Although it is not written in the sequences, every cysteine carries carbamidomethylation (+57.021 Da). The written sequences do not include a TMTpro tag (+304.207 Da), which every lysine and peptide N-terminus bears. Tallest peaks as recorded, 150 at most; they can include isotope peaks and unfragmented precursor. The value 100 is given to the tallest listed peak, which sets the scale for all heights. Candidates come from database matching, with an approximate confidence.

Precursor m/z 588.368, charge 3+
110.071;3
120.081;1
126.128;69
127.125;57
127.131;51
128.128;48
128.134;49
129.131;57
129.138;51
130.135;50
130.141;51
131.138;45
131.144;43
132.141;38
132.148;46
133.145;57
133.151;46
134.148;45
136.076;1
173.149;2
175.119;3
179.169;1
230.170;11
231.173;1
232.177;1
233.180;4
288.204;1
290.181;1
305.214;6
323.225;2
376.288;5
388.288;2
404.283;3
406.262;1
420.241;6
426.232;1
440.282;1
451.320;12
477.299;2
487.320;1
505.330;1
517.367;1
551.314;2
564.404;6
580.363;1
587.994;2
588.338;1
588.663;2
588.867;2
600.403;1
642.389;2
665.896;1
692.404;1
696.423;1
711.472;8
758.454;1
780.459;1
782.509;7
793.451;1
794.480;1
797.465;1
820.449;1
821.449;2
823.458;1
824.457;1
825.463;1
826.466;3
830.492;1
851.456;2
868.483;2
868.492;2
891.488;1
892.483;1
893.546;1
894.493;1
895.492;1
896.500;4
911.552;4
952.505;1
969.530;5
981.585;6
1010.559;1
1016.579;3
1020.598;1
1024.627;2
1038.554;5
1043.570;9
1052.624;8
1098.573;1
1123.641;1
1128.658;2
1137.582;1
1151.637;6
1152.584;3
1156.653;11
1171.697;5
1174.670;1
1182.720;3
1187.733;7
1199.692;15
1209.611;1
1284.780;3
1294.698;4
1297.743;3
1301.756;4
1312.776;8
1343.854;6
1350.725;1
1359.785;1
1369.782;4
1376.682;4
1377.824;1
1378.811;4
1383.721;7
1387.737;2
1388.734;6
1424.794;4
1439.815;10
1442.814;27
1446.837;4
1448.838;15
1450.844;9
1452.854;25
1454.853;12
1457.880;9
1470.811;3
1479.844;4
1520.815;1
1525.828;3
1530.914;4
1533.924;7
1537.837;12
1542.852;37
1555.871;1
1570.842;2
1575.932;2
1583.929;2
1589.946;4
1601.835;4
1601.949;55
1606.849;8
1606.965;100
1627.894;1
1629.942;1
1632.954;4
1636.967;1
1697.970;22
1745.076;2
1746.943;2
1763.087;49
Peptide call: DKEAFIK
Estimated confidence: high
Modifications: only the fixed ones
Formula: C63[13C]21H138N12[15N]6O21
Share of listed intensity explained: 62%
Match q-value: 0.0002
Interpreted peaks: 120.08 imm(F) | 126.13 tag reporter | 127.13 tag reporter | 127.13 tag reporter | 128.13 tag reporter | 128.13 tag reporter | 129.13 tag reporter | 129.14 tag reporter | 130.14 tag reporter | 130.14 tag reporter | 131.14 tag reporter | 131.14 tag reporter | 132.14 tag reporter | 132.15 tag reporter | 133.15 tag reporter | 133.15 tag reporter | 134.15 tag reporter | 305.21 cleaved tag | 420.24 b1 | 451.32 y1 | 564.40 y2 | 711.47 y3 | 782.51 y4 | 893.55 y5-H2O | 911.55 y5 | 981.59 b3 | 1024.63 a4 | 1052.62 b4 | 1171.70 a5 | 1199.69 b5 | 1284.78 a6 | 1312.78 b6 | 1343.85 y6 | 1763.09 precursor

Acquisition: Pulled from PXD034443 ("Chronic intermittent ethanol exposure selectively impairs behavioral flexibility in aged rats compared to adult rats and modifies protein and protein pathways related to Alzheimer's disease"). The origin of the sample is Rattus norvegicus. The sample: material: hippocampus; time: young adult (8 weeks old at start); tmt mix: ethanol gavage and water gavage rats; fraction: 8. The sample was digested using trypsin. Instrument used: Q Exactive HF.